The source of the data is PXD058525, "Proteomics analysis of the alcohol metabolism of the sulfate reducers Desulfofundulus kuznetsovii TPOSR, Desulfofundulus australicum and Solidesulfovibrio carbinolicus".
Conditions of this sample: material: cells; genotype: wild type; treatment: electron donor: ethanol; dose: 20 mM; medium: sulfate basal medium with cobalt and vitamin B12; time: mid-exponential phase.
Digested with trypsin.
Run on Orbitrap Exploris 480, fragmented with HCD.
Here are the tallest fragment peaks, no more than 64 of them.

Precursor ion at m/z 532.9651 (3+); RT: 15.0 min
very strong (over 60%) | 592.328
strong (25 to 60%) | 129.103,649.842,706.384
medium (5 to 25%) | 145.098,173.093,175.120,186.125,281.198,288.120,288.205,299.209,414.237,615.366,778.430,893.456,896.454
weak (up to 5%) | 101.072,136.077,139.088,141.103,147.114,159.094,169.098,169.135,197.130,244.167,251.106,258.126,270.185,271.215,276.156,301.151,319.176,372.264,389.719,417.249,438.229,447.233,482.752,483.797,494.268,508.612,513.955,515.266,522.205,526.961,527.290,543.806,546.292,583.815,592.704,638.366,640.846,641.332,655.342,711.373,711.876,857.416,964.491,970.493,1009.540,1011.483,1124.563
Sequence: GKIDPVIGRDEEIR
Certainty: 0.99
Modified residues: none | Chemical formula: C68H117N21O23 | Mass error: +6.5 ppm | Intensity explained: 64% | Bond coverage: 10 of 13 | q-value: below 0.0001 | Measured neutral mass: 1595.873 Da
Ions assigned: y10++ (592.33), y12++ (706.38), y11++ (649.84), b2 (186.13), y2 (288.21), b3 (299.21), b4 (414.24), b3-H2O (281.20), y1 (175.12), y10-NH3++ (583.82), b2-NH3 (169.10), y8-NH3 (970.49), y4 (546.29), b3-H2O++ (141.10), y7-NH3 (857.42), y13+++ (513.96), int. PVIGRD (638.37), y8++ (494.27), y9++ (543.81), int. PV-CO (169.14), int. PV (197.13), y11-NH3++ (641.33), precursor-NH3+++ (527.29), int. VIG (270.19), b12++ (655.34), y3 (417.25), precursor-H2O+++ (526.96), a3 (271.22)